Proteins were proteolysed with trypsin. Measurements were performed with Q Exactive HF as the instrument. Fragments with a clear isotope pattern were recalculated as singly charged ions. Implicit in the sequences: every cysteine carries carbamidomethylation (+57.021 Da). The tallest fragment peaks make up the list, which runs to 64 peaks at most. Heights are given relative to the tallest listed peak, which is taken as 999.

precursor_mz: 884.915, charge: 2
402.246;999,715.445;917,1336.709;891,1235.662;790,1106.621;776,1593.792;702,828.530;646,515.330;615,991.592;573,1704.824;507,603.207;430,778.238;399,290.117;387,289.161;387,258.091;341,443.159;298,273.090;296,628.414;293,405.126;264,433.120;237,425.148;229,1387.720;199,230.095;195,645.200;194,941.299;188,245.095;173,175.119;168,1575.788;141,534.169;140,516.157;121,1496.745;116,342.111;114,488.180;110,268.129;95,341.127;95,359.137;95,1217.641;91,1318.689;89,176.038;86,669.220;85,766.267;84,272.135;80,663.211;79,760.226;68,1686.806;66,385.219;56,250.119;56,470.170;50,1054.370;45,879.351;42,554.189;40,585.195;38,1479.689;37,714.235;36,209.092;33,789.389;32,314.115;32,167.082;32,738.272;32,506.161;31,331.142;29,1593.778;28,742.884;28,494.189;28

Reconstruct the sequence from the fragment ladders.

In neutral form, the 2+ precursor at m/z 884.915 has a mass of 1767.815 Da.

Stepping through the y ions from the C-terminus, beginning from water plus a proton (19.018):
y1 175.119: +156.101 = R
y2 289.161: +114.042 = N
y3 402.246: +113.085 = L/I
y4 515.330: +113.084 = L/I
y5 628.414: +113.084 = L/I
y6 715.445: +87.031 = S
y7 828.530: +113.085 = L/I
y8 991.592: +163.062 = Y
y9 1106.621: +115.029 = D
y10 1235.662: +129.041 = E
y11 1336.709: +101.047 = T
y12 1496.745: +160.036 = C(+57.02)
y13 1593.792: +97.047 = P
What remains between the final y ion and the whole peptide (MH+)? 175.03 = M(+15.99) with the terminal +27.99

b series read N-terminus first; origin at a proton (1.007):
b1 176.038: +175.031 = M(+15.99) with the terminal +27.99
b2 273.090: +97.052 = P
b3 433.120: +160.030 = C(+57.02)
b4 534.169: +101.049 = T
b5 663.211: +129.042 = E
b6 778.238: +115.027 = D
b7 941.299: +163.061 = Y

(fo)-M(ox)PCTEDYLSLILNR, calculated mass 1767.817 Da, is the peptide that was matched. The steps do not tell L from I, so the letters chosen there are not shown by the ladders.

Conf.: 0.90
Explained peaks:
* 175.12 = y1
* 289.16 = y2
* 402.25 = y3
* 515.33 = y4
* 628.41 = y5
* 715.45 = y6
* 828.53 = y7
* 991.59 = y8
* 1106.62 = y9
* 1235.66 = y10
* 1336.71 = y11
* 1496.75 = y12
* 1593.79 = y13
* 176.04 = b1
* 273.09 = b2
* 433.12 = b3
* 534.17 = b4
* 663.21 = b5
* 778.24 = b6
* 941.30 = b7
* 272.14 = y2-NH3
* 385.22 = y3-NH3
* 1217.64 = y10-H2O
* 1318.69 = y11-H2O
* 1575.79 = y13-H2O
* 209.09 = b2-CH4SO
* 470.17 = b4-CH4SO
* 516.16 = b4-H2O
* 645.20 = b5-H2O
* 714.24 = b6-CH4SO
* 760.23 = b6-H2O
* 245.10 = a2
* 405.13 = a3
* 230.10 = internal-PC-CO
* 258.09 = internal-PC
* 341.13 = internal-PCT-H2O
* 359.14 = internal-PCT
* 488.18 = internal-PCTE
* 603.21 = internal-PCTED
* 766.27 = internal-PCTEDY